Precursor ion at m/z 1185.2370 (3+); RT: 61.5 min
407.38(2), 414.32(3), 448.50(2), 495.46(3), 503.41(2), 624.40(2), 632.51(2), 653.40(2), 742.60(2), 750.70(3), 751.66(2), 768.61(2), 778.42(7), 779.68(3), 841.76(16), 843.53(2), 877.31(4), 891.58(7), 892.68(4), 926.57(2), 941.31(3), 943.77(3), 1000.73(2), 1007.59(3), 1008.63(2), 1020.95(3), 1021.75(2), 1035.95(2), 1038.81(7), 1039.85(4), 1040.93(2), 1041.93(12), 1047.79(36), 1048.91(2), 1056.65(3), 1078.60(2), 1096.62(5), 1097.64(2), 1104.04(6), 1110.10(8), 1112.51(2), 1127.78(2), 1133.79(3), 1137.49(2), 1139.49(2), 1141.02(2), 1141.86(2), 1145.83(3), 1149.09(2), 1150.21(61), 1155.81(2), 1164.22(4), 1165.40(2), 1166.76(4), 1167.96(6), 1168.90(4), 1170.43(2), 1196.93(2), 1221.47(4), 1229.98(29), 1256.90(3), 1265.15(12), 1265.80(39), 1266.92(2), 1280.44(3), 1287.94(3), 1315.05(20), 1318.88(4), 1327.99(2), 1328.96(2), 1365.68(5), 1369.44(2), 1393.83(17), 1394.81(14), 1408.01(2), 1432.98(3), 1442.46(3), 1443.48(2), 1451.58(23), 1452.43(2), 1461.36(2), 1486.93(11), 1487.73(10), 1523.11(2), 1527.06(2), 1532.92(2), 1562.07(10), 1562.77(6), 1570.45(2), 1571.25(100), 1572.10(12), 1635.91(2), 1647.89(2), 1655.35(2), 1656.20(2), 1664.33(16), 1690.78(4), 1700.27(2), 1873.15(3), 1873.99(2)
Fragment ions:
ion	m/z
y_4	503.41
y_15²⁺	841.76
y_17²⁺ +QA	941.31
y_18²⁺ +C[Carbamidomethyl]	1020.95
y_21²⁺ +C[Carbamidomethyl]PC[Carbamidomethyl]	1229.98
y_22²⁺ +A	1265.15
y_23²⁺ +V	1315.05
y_25²⁺ +GT	1393.83
y_26²⁺ +D	1451.58
y_27²⁺ +A	1486.93
y_29²⁺ +PA	1571.25
y_29³⁺	1047.79
b_4	414.32
b_7 +PAA	653.40
b_12	1096.62
b_20²⁺	1035.95
b_25²⁺	1318.88
y_29-H2O³⁺ or y_29-NH3³⁺	1041.93
y_29-H2O²⁺ or y_29-NH3²⁺	1562.07
b_12+i	1097.64
Best candidate: [Carbamidomethyl]-VAGEPAADGTVAC[Carbamidomethyl]PC[Carbamidomethyl]C[Carbamidomethyl]QAPTRPQALSTNLQLSR
How sure: uncertain, 60%
Next best: VAGE[Carbamidomethyl]PAADGTVAC[Carbamidomethyl]PC[Carbamidomethyl]C[Carbamidomethyl]QAPTRPQALSTNLQLSR [outside chance, 10%]; another sequence or form [outside chance, 30%]
Localization is not certain.

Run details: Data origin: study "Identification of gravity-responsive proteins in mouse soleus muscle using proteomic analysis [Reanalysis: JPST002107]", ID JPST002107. The sample was sourced from Mus musculus. Sample conditions: strain: C57BL/6J; material: soleus muscle; treatment: hypergravity. Protease used: trypsin. Analysis was carried out on LTQ Orbitrap Elite. The fragment scans are low resolution (about ±0.5 m/z).